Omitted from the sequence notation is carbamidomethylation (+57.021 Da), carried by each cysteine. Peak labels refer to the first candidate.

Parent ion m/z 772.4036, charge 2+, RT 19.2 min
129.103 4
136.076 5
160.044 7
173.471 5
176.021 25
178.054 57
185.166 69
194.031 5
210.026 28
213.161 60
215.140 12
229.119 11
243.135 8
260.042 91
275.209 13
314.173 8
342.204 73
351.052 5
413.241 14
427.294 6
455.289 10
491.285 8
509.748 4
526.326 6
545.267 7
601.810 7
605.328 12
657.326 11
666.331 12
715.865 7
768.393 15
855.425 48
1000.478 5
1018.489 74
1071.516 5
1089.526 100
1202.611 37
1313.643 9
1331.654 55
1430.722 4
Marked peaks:
* 275.209 = y2 +KK
* 491.285 = y4 +TD
* 605.328 = y5 +N
* 768.393 = y6 +Y
* 855.425 = y7 +S
* 1018.489 = y8 +Y
* 509.748 = y8++
* 1089.526 = y9 +A
* 545.267 = y9++
* 1202.611 = y10 +I
* 601.810 = y10++
* 1331.654 = y11 +E
* 666.331 = y11++
* 1430.722 = y12 +V
* 715.865 = y12++
* 213.161 = b2 +IV
* 342.204 = b3 +E
* 455.289 = b4 +I
* 526.326 = b5 +A
* 129.103 = y1-H2O
* 1000.478 = y8-H2O
* 1071.516 = y9-H2O
* 1313.643 = y11-H2O
* 657.326 = y11-H2O++
* 185.166 = a2
* 427.294 = a4
* 215.140 = int. EI-CO
* 229.119 = int. VE
* 243.135 = int. EI
* 314.173 = int. EIA
* 413.241 = int. VEIA
* 136.076 = immonium Y
Interpretation: IVEIAYSYNTDKK (confidence 99%)
Mods: none; Molecular formula: C70H110N16O23; Calculated monoisotopic mass: 1542.7930 Da; Error: -0.2 ppm; Intensity explained: 76%; Bond coverage: 10 of 12; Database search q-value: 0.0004; Source protein: Trigger factor (tig, Q1PW16); Position in protein: 383-395

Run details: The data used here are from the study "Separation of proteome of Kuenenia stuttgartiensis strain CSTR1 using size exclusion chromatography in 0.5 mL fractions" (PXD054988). The analysed material came from Candidatus Kuenenia stuttgartensis. Sample conditions: run type: fraction series; strain: CSTR1; material: cell extract; extract: size exclusion fraction F18 (0.5 mL); fraction: F18. Digestion was done with trypsin. The fragmentation method was HCD, and the measurements were made on Orbitrap Fusion.